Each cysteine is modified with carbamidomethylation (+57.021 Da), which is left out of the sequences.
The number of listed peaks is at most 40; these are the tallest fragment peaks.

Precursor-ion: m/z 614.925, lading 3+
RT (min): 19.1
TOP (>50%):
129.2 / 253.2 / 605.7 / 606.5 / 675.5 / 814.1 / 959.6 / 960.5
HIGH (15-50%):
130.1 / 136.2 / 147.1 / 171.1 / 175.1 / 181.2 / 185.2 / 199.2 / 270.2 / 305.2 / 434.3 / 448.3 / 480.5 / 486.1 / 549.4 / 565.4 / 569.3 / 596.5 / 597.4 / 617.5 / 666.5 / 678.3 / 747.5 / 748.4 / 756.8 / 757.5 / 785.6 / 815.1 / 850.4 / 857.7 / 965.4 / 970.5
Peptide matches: {"ESGGYDRIDGDEDESAK": 0.99}
Explained intensity: 43%
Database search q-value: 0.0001
Observed mass: 1841.753 Da
Order not shown by the fragments: D6-I8, G10-D11, S15-A16
Annotation:
m/z 814.1: y_15++
m/z 675.5: y_12++
m/z 129.2: y_1-H2O+
m/z 136.2: imm Y
m/z 785.6: y_14++
m/z 147.1: y_1+
m/z 850.4: y_8+
m/z 199.2: b_2-H2O+
m/z 549.4: y_5+
m/z 747.5: b_7-H2O+
m/z 756.8: y_13++
m/z 678.3: y_6+
m/z 857.7: y_16++
m/z 666.5: y_12-H2O++
m/z 965.4: y_9+
m/z 305.2: y_3+
m/z 434.3: y_4+

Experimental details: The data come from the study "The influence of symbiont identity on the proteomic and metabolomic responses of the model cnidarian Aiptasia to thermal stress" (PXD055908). The sample analysed here came from Exaiptasia diaphana. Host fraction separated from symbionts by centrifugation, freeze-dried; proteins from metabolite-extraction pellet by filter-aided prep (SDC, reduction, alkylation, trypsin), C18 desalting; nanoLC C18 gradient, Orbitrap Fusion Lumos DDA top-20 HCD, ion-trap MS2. The sample: material: host tissue fraction (symbionts removed). enzyme=trypsin. Spectra from Orbitrap Fusion Lumos, fragmentation method HCD. Fragments were measured at unit resolution, so match them within 0.5 m/z.